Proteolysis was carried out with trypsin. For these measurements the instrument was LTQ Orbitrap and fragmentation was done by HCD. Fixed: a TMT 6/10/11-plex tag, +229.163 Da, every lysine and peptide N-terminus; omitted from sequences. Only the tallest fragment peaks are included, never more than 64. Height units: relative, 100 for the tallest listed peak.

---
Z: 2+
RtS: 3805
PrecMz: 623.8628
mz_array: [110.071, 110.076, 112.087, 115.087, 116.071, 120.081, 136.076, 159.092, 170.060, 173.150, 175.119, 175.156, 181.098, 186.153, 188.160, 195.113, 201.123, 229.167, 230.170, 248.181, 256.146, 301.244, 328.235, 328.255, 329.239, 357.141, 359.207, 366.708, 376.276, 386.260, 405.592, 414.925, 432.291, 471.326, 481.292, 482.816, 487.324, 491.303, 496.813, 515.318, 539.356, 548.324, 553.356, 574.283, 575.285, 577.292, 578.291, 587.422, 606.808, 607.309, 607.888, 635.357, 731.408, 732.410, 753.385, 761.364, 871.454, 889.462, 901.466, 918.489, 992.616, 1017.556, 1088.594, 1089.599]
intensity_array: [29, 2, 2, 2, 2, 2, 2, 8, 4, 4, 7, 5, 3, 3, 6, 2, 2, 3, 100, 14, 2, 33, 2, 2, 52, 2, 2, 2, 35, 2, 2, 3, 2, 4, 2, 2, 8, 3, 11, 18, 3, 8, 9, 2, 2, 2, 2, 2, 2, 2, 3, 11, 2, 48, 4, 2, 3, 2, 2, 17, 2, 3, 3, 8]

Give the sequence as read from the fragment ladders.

At charge 2+, a precursor m/z of 623.8628 gives a neutral mass of 1245.711 Da.

In the y series, reading runs from the C-terminus and begins at water plus a proton (19.018):
y1 376.276: +357.258 = K(+229.16)
y2 491.303: +115.027 = D
y3 548.324: +57.021 = G
y4 635.357: +87.033 = S
y5 732.410: +97.053 = P
y6 918.489: +186.079 = W
Interval from the last y ion to the full peptide (MH+): 328.23 = V with the terminal +229.16

b-ion series, N-terminus onward, starting at 1.007 (a proton):
b1 329.239: +328.232 = V with the terminal +229.16
b2 515.318: +186.079 = W
b ion 871.454: +356.136 = an open gap
MH+ less water exceeds the last b ion by 357.25, corresponding to K(+229.16)

It matches VWPSGDK, which is 1245.712 Da by calculation.

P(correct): 0.99
Peak identities: 159.09 = immonium W, 230.17 = intact tag, 301.24 = a1, 329.24 = b1, 357.14 = PSGD internal, 366.71 = y5(2+), 376.28 = y1, 487.32 = a2, 491.30 = y2, 515.32 = b2, 548.32 = y3, 635.36 = y4, 732.41 = y5, 871.45 = b6, 901.47 = y6-17, 918.49 = y6